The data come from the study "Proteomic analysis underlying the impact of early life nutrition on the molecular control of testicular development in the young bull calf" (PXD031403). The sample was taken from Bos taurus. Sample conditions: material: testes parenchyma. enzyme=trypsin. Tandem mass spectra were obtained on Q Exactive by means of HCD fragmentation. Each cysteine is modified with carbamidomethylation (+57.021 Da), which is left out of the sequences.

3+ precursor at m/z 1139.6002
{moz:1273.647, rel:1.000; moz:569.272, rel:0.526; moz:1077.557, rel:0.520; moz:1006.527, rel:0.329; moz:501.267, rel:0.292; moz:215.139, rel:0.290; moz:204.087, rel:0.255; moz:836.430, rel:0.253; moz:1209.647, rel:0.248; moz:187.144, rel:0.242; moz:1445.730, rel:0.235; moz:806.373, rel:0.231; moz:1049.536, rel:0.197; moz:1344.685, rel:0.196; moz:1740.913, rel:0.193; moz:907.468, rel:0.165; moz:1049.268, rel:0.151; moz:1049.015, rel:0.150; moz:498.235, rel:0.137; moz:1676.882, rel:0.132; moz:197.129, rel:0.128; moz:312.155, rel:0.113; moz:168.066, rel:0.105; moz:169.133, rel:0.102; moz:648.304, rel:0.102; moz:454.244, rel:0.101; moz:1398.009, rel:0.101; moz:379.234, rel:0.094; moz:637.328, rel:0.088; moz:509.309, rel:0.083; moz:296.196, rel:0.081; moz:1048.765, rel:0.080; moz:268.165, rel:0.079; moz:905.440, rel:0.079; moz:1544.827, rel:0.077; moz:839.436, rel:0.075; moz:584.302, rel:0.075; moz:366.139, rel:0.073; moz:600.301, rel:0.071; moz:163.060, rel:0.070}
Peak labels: y4 (501.27), y5 (648.30), y7 (806.37), y8 (905.44), y12 (1273.65), y12 2+ (637.33), y13 (1344.69), y14 (1445.73), y17 (1740.91), b3 (312.16), b4 (498.24), b5 (569.27), b8 (836.43), b9 (907.47), b10 (1006.53), b17 (1676.88), y5-CH4SO (584.30), y12-CH4SO (1209.65), int(PV-CO) (169.13), int(PV) (197.13), int(PAV) (268.17), int(PVV) (296.20), int(PVWA) (454.24), int(PAVAVA) (509.31), int(PTSVQS) (600.30)
ID: DPVWAPAVAVAPTSVQSPVVTAPVATVSAM(ox)PQEK
Probability correct: 0.90
Lower-ranked matches: none found
Molecular formula: C153H246N38O48S; Calculated monoisotopic mass: 3415.7697 Da; Share of listed intensity explained: 67%; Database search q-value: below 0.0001; Protein match: Ribosome binding protein 1 (RRBP1, F1MDC1); Protein positions: 98-131